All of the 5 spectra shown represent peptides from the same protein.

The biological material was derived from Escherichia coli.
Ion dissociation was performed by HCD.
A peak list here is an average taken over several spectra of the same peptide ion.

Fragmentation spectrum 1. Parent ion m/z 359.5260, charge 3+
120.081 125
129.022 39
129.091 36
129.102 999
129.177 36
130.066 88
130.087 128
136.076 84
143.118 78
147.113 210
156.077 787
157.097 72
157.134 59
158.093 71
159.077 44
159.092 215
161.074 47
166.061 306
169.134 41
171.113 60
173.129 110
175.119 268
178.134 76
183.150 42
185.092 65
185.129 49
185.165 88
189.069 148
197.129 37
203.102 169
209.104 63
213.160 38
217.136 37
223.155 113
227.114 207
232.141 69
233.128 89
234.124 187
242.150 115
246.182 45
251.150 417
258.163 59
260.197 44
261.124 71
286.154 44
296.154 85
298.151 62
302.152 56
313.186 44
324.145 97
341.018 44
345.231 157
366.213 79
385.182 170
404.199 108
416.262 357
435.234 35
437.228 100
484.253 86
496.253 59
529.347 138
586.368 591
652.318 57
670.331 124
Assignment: GVIHWVSAAH (99%)
Annotated peaks:
129.102: a2
156.077: y1
159.092: immonium W
227.114: y2
385.182: y4
670.331: y6
404.199: y7²⁺
437.228: int. IHW
484.253: y5
157.097: b2
209.104: y2-H2O
298.151: y3
652.318: y6-H2O

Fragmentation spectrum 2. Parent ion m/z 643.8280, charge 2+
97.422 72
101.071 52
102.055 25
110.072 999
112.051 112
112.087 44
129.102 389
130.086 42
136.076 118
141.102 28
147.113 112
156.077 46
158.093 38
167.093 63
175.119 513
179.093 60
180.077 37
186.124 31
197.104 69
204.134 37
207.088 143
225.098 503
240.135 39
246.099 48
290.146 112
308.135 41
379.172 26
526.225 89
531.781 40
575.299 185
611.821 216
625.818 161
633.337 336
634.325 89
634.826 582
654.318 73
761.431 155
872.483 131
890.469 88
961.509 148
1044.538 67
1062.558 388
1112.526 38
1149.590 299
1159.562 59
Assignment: HSTAEKPVFN(+0.98)R (99%)
Annotated peaks:
110.072: immonium H
634.826: precursor-H2O²⁺
175.119: y1
225.098: b2
1062.558: y9
633.337: y5
1149.590: y10
575.299: y10²⁺
761.431: y6
961.509: y8
207.088: b2-H2O
290.146: y2
526.225: b5
890.469: y7
654.318: b6
197.104: a2
1044.538: y9-H2O
112.087: immonium R-NH3
308.135: b3-H2O
531.781: y9²⁺
158.093: y1-NH3
379.172: b4-H2O
102.055: immonium E

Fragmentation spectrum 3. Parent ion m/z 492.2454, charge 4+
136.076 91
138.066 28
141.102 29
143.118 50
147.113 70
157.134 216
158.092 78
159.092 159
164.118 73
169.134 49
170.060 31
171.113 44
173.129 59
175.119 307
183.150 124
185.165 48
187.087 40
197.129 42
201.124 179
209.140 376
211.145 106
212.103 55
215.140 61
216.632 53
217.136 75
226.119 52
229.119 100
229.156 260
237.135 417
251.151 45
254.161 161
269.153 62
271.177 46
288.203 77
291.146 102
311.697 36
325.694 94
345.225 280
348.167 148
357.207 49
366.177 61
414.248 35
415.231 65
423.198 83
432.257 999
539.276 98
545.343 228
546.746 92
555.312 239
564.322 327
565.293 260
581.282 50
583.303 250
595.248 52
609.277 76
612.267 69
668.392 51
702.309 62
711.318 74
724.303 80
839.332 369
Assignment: HVEGWDDPRMPTISGLR (99%)
Annotated peaks:
432.257: y4
237.135: b2
209.140: a2
839.332: b7
564.322: y10²⁺
175.119: y1
345.225: y3
583.303: int. PRMPT
555.312: y10-H2O²⁺
545.343: y5
201.124: int. IS
254.161: int. PR
159.092: immonium W
348.167: b3-H2O
229.119: int. VE
546.746: b9²⁺
423.198: b4
724.303: b6
158.092: y1-NH3
288.203: y2
609.277: b5
711.318: b12²⁺
612.267: b10²⁺
415.231: y4-NH3
702.309: b12-H2O²⁺
215.140: int. TI
366.177: b3
173.129: int. IS-CO
212.103: b4²⁺
216.632: y4²⁺
581.282: a5
143.118: int. GL-CO
271.177: y2-NH3
171.113: int. GL
197.129: int. TI-H2O
414.248: y4-H2O

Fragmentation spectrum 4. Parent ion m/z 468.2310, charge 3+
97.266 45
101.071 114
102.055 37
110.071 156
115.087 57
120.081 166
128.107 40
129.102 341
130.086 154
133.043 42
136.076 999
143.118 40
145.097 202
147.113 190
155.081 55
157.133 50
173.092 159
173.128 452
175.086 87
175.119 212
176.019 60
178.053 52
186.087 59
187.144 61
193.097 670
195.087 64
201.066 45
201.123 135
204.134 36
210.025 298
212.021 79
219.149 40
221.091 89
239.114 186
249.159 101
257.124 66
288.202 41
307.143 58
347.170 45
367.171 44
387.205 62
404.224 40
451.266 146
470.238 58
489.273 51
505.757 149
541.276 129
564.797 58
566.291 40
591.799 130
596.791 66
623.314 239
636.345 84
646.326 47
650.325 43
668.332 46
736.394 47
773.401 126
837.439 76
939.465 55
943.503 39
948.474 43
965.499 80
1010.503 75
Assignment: GYTAASIREFC(+57.02)K (99%)
Annotated peaks:
136.076: immonium Y
193.097: a2
129.102: y1-H2O
147.113: y1
120.081: immonium F
130.086: y1-NH3
505.757: y8²⁺
591.799: y10²⁺
541.276: y9²⁺
221.091: b2
1010.503: y8
307.143: y2
470.238: y7²⁺
939.465: y7
133.043: immonium C(cam)
102.055: immonium E

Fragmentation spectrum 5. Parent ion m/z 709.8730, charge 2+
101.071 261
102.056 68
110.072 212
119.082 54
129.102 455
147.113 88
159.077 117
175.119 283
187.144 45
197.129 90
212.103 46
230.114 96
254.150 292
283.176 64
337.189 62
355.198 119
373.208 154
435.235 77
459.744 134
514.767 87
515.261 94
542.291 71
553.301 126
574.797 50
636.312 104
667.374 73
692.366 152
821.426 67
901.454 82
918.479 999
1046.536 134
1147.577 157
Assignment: GTLTQPGKNSPYR (99%)
Annotated peaks:
918.479: y8
254.150: b3-H2O
175.119: y1
101.071: immonium Q
1147.577: y10
373.208: b4
459.744: y8²⁺
1046.536: y9
355.198: b4-H2O
159.077: b2
636.312: y5
230.114: int. TQ
515.261: y9-NH3²⁺
514.767: y9-H2O²⁺
901.454: y8-NH3
435.235: y3
821.426: y7
283.176: int. PGK
212.103: int. TQ-H2O

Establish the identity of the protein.
Glutamine--tRNA ligase (glnS, P00962).

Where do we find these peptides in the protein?
GTLTQPGKNSPYR (135-147), HVEGWDDPRMPTISGLR (282-298), GYTAASIREFCK (301-312), GVIHWVSAAH (455-464), HSTAEKPVFNR (531-541).

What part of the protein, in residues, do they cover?
Sequence coverage: 63/554 residues, 11%.